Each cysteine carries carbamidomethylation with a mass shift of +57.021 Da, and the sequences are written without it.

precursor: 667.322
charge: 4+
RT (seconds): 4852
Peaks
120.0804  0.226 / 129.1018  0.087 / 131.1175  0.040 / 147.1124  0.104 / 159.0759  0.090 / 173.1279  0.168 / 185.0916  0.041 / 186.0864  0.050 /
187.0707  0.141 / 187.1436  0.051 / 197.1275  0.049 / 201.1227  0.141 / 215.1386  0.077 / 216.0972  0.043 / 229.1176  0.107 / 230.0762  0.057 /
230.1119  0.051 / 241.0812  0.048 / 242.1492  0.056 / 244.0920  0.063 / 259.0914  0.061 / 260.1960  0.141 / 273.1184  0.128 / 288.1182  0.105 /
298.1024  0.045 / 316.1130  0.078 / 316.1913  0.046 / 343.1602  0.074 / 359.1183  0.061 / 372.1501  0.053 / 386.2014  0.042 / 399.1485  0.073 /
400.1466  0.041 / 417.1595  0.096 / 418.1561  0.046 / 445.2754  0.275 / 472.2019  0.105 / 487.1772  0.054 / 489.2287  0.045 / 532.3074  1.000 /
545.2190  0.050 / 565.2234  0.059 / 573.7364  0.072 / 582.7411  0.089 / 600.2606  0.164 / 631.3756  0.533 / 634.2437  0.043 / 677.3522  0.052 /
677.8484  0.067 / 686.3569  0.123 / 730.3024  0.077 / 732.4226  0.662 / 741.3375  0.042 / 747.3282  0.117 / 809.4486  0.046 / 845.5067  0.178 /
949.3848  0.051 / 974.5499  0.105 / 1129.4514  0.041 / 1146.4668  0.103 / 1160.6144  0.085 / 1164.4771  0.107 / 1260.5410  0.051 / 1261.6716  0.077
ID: IDNEQFSDNTLQTGEELTVSGQLK
ID confidence: firm, 99%
Mods: none
Elemental formula: C112H180N30O45
Calculated mass: 2665.2719 Da
Matched intensity: 86%
Taxon: Nitrososphaera viennensis
Observed mass: 2665.259 Da
Fragment assignments: y5+ at 532.3074, y7+ at 732.4226, y6+ at 631.3756, y4+ at 445.2754, immonium F at 120.0804, y8+ at 845.5067, b5+ at 600.2606, a2+ at 201.1227, int(GE) at 187.0707, y2+ at 260.1960, int(SGQ) at 273.1184, y13-H2O++ at 686.3569, b6+ at 747.3282, b2+ at 229.1176, b10+ at 1164.4771, y9+ at 974.5499, int(TGE) at 288.1182, b4+ at 472.2019, y1+ at 147.1124, b10-H2O+ at 1146.4668, int(TGEE) at 417.1595, int(TG) at 159.0759, y1-H2O+ at 129.1018, y11+ at 1160.6144, int(GEE) at 316.1130, b6-NH3+ at 730.3024, int(TL) at 215.1386, b3+ at 343.1602, int(NE) at 244.0920, int(DNE) at 359.1183, int(EE) at 259.0914, int(DN) at 230.0762, int(LQ) at 242.1492, int(DNEQ) at 487.1772, int(NEQ) at 372.1501, int(QT) at 230.1119, b8+ at 949.3848, b11-NH3+ at 1260.5410, int(TL-CO) at 187.1436, int(GQ) at 186.0864, int(TL-H2O) at 197.1275, int(EE-H2O) at 241.0812, y6++ at 316.1913, int(SDNT) at 418.1561, int(GEE-H2O) at 298.1024, int(NT) at 216.0972, int(SGQL) at 386.2014

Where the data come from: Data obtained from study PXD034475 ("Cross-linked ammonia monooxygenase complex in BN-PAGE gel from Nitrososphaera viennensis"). Sample species: Nitrososphaera viennensis EN76. Digestion: trypsin. Fragmentation by HCD; spectra measured on Q Exactive HF.